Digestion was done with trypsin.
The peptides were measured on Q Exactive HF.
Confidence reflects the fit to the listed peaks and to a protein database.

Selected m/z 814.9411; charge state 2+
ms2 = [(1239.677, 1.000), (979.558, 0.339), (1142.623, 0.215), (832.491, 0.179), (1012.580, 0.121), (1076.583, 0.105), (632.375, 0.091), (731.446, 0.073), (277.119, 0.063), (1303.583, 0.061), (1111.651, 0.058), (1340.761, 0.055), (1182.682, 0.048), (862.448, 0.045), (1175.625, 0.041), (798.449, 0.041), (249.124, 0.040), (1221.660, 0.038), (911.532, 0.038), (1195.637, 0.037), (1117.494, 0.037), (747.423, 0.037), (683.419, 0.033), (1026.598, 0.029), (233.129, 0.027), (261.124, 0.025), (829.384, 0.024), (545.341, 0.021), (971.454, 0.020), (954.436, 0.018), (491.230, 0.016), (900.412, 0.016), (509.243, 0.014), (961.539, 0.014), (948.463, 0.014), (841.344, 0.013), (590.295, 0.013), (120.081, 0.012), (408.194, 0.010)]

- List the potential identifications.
  FEIPYFTVSGITVR
P(correct): 0.99
Not ruled out: none

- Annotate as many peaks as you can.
  120.081 immonium F, 233.129 PY-CO internal, 249.124 a2, 261.124 PY internal, 277.119 b2, 408.194 PYF internal, 509.243 PYFT internal, 545.341 y5, 632.375 y6, 731.446 y7, 832.491 y8, 979.558 y9, 1142.623 y10, 1221.660 y11-H2O, 1239.677 y11